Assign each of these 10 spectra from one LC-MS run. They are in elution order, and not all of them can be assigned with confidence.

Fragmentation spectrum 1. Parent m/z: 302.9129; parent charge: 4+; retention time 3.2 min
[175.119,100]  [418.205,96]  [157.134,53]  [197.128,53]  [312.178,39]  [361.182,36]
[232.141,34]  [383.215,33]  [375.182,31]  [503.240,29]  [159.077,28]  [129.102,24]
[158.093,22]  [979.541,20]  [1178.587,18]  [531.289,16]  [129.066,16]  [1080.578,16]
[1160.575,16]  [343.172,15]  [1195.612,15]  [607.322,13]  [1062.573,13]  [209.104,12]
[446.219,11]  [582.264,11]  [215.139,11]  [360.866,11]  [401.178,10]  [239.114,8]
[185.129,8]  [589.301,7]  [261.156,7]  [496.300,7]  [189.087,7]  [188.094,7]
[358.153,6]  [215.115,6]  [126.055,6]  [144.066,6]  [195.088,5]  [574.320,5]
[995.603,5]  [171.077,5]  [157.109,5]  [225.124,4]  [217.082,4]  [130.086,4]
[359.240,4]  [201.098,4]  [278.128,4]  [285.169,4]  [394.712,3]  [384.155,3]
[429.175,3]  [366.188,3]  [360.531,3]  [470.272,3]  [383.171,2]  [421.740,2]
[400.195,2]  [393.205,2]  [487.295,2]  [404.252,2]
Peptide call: QGYVLSSIEGR 75%; alternatively none of these 25%
Labelled peaks: 175.119 is y1, 361.182 is y3, 232.141 is y2, 158.093 is a2, 1080.578 is y10, 343.172 is y3-H2O, 1062.573 is y10-H2O, 215.115 is y2-NH3, 157.109 is y1-H2O, 421.740 is y8-H2O++

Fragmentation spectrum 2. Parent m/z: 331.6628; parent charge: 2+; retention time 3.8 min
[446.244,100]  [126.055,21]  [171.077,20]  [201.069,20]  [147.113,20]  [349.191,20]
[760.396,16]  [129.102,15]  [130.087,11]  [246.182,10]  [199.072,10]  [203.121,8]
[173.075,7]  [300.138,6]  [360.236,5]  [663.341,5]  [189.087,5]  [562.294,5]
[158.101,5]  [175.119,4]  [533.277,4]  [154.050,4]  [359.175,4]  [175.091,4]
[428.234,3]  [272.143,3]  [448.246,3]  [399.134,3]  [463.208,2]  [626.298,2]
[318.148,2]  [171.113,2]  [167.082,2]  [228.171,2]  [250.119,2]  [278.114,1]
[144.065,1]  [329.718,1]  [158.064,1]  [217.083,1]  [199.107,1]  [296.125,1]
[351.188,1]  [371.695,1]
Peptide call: none found

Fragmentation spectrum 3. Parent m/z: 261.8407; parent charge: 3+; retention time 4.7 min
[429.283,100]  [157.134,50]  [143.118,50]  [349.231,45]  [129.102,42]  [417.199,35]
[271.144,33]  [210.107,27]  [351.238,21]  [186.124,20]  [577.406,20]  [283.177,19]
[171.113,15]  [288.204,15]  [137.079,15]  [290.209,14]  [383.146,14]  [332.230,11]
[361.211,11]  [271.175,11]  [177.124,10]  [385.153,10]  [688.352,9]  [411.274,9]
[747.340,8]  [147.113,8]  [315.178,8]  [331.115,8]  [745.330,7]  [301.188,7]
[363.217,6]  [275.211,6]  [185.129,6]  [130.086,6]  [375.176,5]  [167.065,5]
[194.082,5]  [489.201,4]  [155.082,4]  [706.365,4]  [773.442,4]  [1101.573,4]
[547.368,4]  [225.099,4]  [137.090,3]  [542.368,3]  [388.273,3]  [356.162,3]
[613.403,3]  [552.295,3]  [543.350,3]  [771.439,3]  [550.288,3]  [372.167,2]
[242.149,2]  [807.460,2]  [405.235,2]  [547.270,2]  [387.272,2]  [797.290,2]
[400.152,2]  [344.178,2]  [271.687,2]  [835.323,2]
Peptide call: AVAIPGKK 95%
Calculated mass: 782.5014 Da
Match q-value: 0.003
Labelled peaks: 429.283 is y4, 143.118 is a2, 129.102 is y1-H2O, 283.177 is internal PGK, 171.113 is b2, 332.230 is y3, 411.274 is y4-H2O, 147.113 is y1, 275.211 is y2, 130.086 is y1-NH3, 542.368 is y5, 613.403 is y6, 242.149 is b3, 271.687 is y5++

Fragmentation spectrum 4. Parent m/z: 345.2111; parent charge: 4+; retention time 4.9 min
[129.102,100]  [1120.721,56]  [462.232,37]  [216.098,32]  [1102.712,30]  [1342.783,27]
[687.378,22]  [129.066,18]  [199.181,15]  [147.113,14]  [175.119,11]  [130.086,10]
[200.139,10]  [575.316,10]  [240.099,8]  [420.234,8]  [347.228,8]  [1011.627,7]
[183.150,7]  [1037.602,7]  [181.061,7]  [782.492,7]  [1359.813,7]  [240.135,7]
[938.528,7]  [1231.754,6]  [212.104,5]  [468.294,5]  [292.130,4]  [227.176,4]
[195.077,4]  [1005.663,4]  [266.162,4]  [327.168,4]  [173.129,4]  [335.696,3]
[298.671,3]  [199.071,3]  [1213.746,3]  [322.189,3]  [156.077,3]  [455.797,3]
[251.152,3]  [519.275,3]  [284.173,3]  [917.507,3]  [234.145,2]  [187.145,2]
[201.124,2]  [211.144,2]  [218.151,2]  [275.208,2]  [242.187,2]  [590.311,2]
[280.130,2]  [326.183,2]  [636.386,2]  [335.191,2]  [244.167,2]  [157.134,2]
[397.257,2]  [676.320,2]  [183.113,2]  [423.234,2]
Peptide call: EQPLKVSKALHK 98%
Calculated mass: 1376.8140 Da
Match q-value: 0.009
Labelled peaks: 129.102 is y1-H2O, 1120.721 is y10, 1102.712 is y10-H2O, 147.113 is y1, 130.086 is y1-NH3, 240.099 is b2-H2O, 782.492 is y7, 1231.754 is y11-NH3, 468.294 is y4, 1005.663 is y9-H2O, 266.162 is y2-H2O, 327.168 is a3, 298.671 is b5++, 322.189 is internal ALH, 455.797 is y8++, 284.173 is y2, 397.257 is y3

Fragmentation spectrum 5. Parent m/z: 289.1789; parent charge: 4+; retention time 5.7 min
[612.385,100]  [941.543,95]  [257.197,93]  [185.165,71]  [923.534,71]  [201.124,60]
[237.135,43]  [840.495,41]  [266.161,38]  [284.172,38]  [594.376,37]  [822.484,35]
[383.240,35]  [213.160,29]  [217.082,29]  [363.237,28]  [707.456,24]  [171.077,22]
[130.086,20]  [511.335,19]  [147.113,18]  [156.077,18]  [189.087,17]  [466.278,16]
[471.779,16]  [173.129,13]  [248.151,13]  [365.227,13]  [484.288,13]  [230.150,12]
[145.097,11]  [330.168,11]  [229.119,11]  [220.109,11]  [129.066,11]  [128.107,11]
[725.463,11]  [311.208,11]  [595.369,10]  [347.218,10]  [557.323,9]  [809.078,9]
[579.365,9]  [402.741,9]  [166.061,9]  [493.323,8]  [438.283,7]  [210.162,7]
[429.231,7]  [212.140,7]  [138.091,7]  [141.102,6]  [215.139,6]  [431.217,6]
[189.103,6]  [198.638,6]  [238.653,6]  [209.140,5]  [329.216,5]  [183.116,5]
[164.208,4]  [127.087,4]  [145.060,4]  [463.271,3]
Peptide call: LVTDLTKVHK 99%
Calculated mass: 1152.6867 Da
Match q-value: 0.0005
Labelled peaks: 612.385 is y5, 941.543 is y8, 185.165 is a2, 923.534 is y8-H2O, 201.124 is internal VT, 237.135 is internal VH, 840.495 is y7, 266.161 is y2-H2O, 284.172 is y2, 594.376 is y5-H2O, 822.484 is y7-H2O, 383.240 is y3, 213.160 is b2, 217.082 is internal TD, 363.237 is y6++, 707.456 is y6-H2O, 130.086 is y1-NH3, 511.335 is y4, 147.113 is y1, 189.087 is internal TD-CO, 466.278 is internal TKVH, 173.129 is internal VT-CO, 365.227 is y3-H2O, 230.150 is internal TK, 330.168 is internal TDL, 229.119 is internal DL, 725.463 is y6, 311.208 is internal TKV-H2O, 493.323 is y4-H2O, 429.231 is b4, 212.140 is internal TK-H2O, 215.139 is internal LT, 431.217 is internal TDLT, 209.140 is internal VH-CO, 329.216 is internal TKV

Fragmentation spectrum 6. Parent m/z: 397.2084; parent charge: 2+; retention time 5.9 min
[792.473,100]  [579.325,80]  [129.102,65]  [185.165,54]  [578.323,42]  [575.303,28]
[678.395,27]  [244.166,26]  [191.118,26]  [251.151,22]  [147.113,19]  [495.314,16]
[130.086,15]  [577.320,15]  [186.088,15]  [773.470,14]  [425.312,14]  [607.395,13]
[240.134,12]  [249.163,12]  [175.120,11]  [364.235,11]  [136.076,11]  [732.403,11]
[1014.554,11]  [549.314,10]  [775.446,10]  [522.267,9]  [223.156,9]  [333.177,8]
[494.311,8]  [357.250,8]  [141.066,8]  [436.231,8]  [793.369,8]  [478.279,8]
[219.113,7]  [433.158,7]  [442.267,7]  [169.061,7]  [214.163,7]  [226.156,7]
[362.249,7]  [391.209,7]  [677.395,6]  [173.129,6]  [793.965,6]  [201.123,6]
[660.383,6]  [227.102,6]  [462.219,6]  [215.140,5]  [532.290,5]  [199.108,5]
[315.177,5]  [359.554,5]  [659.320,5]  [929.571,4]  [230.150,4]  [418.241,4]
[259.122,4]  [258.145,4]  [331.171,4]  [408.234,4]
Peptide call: AFLEKAD 75%; alternatively none of these 25%
Labelled peaks: 575.303 is y5, 191.118 is a2, 333.177 is y3, 219.113 is b2, 462.219 is y4

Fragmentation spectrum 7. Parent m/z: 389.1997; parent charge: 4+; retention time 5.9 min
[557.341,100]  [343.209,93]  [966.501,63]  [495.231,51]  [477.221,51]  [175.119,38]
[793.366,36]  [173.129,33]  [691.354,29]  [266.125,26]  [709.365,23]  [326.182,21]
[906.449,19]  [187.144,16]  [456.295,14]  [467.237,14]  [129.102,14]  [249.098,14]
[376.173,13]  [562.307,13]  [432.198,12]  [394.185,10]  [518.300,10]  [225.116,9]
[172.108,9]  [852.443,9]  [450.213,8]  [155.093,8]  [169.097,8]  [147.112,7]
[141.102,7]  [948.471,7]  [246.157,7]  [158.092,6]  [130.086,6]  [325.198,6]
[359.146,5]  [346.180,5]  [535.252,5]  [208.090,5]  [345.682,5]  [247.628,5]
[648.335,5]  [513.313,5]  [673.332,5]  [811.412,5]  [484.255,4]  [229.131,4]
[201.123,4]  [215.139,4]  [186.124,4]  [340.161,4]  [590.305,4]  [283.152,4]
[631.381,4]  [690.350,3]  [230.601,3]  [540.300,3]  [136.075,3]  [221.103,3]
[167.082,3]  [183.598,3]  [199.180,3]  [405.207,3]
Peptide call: KNYELLCGDNTRK 90%
Calculated mass: 1552.7668 Da
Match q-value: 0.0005
Labelled peaks: 793.366 is y7, 906.449 is y8, 129.102 is y1-H2O, 518.300 is y4, 147.112 is y1, 130.086 is y1-NH3, 535.252 is b4, 345.682 is y6++, 648.335 is b5, 673.332 is y6-NH3, 690.350 is y6, 136.075 is imm Y
Apparently also in the isolation window: HQQTITIPAR [z=3] - 175.119 is y1, 246.157 is y2, 266.125 is b2, 343.209 is y3, 394.185 is b3, 456.295 is y4, 495.231 is b4, 557.341 is y5, 709.365 is b6

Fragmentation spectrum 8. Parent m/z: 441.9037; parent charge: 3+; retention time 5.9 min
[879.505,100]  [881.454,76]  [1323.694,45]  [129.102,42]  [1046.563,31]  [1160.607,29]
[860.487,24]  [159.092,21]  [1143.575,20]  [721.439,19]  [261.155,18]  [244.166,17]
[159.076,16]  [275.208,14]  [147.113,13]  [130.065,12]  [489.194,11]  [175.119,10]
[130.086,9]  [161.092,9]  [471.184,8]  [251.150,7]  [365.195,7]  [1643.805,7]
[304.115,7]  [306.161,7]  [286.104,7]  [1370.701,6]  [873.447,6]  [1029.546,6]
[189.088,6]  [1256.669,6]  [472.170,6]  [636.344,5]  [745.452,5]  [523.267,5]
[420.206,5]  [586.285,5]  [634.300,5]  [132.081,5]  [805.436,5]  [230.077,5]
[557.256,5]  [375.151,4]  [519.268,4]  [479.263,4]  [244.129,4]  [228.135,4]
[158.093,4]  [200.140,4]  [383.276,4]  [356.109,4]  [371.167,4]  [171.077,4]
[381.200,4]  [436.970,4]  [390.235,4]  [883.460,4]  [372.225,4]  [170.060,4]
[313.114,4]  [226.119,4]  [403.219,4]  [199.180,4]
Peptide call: SHRVPLDVACAR 90%
Calculated mass: 1322.6877 Da
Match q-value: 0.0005
Labelled peaks: 1323.694 is precursor, 175.119 is y1, 365.195 is y7-H2O++, 420.206 is y4, 634.300 is y6, 805.436 is b7, 519.268 is y5, 479.263 is b9-H2O++, 158.093 is y1-NH3, 381.200 is b3, 403.219 is b7++
Apparently also in the isolation window: TSDANINWNNLKDKK [z=4] - 147.113 is y1, 189.088 is b2, 275.208 is y2, 304.115 is b3, 375.151 is b4, 390.235 is y3, 489.194 is b5

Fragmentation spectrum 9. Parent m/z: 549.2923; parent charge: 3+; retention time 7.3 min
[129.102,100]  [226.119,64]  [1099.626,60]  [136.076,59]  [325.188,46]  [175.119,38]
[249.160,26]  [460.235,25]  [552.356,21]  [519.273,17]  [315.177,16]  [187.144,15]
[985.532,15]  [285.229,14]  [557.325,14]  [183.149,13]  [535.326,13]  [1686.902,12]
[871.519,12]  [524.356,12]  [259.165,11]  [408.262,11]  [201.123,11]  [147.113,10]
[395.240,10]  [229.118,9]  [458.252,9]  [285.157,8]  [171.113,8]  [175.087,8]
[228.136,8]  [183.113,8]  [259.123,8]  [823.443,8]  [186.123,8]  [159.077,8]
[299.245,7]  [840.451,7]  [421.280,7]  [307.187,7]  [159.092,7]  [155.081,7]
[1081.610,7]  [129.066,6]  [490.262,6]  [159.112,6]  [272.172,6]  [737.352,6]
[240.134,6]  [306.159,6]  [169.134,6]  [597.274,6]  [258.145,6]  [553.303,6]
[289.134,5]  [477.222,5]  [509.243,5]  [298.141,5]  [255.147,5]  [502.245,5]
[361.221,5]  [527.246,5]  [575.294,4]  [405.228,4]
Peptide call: no peptide assigned

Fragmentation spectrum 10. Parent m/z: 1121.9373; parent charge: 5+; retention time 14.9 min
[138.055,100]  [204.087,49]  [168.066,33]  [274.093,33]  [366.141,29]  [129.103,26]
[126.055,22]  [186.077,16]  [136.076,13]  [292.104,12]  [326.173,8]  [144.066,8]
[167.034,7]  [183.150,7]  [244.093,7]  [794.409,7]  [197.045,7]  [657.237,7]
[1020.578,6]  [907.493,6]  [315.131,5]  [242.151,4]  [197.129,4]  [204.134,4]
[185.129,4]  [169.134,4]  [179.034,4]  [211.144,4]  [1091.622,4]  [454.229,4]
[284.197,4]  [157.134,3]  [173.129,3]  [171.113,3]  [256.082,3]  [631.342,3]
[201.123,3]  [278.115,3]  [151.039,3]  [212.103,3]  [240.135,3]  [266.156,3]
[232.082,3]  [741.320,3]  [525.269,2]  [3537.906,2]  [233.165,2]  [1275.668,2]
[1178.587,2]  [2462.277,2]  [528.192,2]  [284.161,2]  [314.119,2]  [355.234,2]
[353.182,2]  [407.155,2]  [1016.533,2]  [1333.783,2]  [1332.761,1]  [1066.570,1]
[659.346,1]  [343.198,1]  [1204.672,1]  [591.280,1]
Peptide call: no confident match

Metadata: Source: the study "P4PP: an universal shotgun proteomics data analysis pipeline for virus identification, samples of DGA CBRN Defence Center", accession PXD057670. A shotgun proteomics data analysis pipeline and database were developed to identify human-infectious virus species from proteomic data. For evaluation, supernatants of Vero cell cultures infected with three Togaviridae (Rio Negro, Sindbis and Pixuna virus) and a negative sample were analysed. The sample: strain: Vero; material: cell culture supernatant; extract: SP3 bead-based trypsin digest. The proteins had been digested by trypsin. The mass spectrometer was Q Exactive.